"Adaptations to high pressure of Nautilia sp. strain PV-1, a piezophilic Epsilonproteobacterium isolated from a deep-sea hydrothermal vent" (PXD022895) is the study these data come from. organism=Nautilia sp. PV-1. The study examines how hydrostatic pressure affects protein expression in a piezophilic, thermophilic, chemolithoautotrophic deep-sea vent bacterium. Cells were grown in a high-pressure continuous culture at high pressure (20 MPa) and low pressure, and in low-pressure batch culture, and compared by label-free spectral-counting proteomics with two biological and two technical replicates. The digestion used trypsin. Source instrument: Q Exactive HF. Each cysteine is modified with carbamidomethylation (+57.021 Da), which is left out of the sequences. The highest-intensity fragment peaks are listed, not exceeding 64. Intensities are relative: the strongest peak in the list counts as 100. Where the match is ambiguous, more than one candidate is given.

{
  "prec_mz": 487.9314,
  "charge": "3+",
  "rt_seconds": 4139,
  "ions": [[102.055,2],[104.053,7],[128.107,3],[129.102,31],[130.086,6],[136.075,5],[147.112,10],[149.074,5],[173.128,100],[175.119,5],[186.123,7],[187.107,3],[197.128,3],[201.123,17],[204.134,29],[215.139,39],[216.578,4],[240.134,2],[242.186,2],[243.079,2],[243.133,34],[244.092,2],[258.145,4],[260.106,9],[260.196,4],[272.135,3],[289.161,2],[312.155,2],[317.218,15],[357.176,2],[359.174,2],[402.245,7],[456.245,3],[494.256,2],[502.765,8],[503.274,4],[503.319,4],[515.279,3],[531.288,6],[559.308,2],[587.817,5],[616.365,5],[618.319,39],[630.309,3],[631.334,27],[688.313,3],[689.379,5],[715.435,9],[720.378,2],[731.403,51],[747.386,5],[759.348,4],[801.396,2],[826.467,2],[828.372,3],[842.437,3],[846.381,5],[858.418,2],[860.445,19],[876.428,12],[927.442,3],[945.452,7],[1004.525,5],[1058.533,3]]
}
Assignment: SLSGLKEDESVIGK
Estimated confidence: almost certain
Not ruled out: n/a
Modified residues: none | Formula: C62H108N16O24 | Error: +0.1 ppm | Intensity explained: 48% | Backbone bonds with an ion: 10 of 13 | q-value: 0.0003 | From protein: 30S ribosomal protein S1 (NAMH_0911, B9L9K6) | Residues: 36-49 | Measured neutral mass: 1460.772 Da
Peaks accounted for:
173.128,a2
129.102,y1-H2O
204.134,y2
631.334,y12 2+
201.123,b2
317.218,y3
876.428,y8
147.112,y1
502.765,y9 2+
186.123,y2-H2O
130.086,y1-NH3
1004.525,y9
587.817,y11 2+
747.386,y7
258.145,internal KE
503.319,y5
187.107,y2-NH3
102.055,imm. E
559.308,y10 2+
858.418,y8-H2O
494.256,y9-NH3 2+
242.186,internal LK
240.134,internal KE-H2O
Probably mixed in: IEISELNR, 2+, precursor 487.27. Ions: y1 175.119, b2 243.133, y2 289.161, y3 402.245, y4 531.288, y5 618.319, y6 731.403, y7 860.445